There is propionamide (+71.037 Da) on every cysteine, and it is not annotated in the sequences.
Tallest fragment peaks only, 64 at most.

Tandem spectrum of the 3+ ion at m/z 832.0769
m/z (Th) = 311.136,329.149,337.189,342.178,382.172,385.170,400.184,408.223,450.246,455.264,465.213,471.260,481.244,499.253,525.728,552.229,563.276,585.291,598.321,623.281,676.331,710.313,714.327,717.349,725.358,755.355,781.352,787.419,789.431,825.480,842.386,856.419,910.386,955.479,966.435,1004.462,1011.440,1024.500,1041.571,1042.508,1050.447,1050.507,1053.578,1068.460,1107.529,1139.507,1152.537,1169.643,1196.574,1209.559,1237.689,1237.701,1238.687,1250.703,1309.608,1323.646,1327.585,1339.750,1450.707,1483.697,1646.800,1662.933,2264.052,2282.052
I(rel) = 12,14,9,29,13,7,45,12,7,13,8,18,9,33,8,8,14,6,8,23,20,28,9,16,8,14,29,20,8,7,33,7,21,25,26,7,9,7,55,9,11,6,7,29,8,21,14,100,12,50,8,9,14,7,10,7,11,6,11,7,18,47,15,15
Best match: VIPATDLSEQISTAGTEASGTGNM[+15.9949]K (90%)
Chemical formula: C102H172N28O42S; Calculated mass: 2493.1905 Da; Precursor mass error: +7.4 ppm; Matched intensity: 25%; Bonds covered: 10 of 24; Observed mass: 2493.209 Da; Residues the ladder does not order: V1-I2, P3-I11, S12-T13, G20-T21, G22-K25
Fragment matches: y4 465.213, y6 +GT 623.281, y7 +S 710.313, y8 +A 781.352, y9 +E 910.386, y10 +T 1011.440, y11 +G 1068.460, y12 +A 1139.507, y14 +ST 1327.585, y23 2282.052, y8-64 717.349, y8-18(2+) 382.172, y11-64 1004.462, y11-18 1050.447, y11-18(2+) 525.728, y23-18 2264.052, int(PATD) 385.170, int(PATDLS) 585.291

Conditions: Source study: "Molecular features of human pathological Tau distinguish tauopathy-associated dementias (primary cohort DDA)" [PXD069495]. The sample derives from Homo sapiens. Experimental condition: material: cerebral cortex; clinical group: Alzheimer disease; extract: sarkosyl-insoluble fraction. The peptides result from digestion with trypsin. These spectra were measured on timsTOF Pro.